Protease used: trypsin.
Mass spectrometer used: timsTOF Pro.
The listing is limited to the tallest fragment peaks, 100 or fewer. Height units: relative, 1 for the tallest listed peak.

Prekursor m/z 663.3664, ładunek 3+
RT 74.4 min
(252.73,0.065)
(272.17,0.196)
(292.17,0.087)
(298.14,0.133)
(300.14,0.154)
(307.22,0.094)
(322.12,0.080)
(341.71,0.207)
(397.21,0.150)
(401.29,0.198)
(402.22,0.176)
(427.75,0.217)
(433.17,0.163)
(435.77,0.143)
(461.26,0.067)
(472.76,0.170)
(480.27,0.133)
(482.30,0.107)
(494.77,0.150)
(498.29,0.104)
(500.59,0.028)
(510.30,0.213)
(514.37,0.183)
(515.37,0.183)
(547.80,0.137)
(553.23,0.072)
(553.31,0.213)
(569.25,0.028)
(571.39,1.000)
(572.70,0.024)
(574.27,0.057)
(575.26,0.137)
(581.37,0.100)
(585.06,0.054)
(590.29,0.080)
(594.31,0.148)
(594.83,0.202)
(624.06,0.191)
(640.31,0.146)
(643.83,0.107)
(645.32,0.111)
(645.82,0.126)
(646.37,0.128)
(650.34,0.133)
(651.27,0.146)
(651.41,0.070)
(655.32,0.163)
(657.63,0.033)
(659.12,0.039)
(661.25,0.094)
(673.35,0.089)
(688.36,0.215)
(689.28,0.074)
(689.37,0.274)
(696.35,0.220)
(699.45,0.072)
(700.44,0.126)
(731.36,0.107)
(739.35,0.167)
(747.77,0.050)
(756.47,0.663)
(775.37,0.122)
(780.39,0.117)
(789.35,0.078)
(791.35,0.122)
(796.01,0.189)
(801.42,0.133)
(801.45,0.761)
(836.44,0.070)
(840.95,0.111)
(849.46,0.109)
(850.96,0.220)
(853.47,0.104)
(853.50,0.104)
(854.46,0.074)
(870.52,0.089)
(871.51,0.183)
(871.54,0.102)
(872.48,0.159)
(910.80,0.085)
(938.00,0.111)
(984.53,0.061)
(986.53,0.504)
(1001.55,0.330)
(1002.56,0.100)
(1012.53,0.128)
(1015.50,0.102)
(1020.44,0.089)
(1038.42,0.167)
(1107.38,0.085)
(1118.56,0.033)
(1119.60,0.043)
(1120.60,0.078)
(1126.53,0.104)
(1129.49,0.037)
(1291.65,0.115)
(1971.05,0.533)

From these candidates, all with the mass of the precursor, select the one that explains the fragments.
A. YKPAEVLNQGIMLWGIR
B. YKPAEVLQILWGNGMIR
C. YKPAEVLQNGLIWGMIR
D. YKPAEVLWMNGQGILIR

YKPAEVLWMNGQGILIR, candidate D.

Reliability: 0.99
Fragment ions:
m/z 571.39: y5
m/z 801.45: b7
m/z 756.47: y7
m/z 1001.55: y9
m/z 688.36: b6
m/z 341.71: y6-NH3++
m/z 401.29: y3
m/z 514.37: y4
m/z 397.21: internal-PAEV
m/z 594.31: y10++
m/z 435.77: y8++
m/z 298.14: internal-PAE
m/z 645.82: b11++ 13C
m/z 645.32: b11++
m/z 853.50: y8-NH3
m/z 870.52: y8
m/z 292.17: b2
m/z 699.45: y6
m/z 984.53: y9-NH3
m/z 1118.56: b9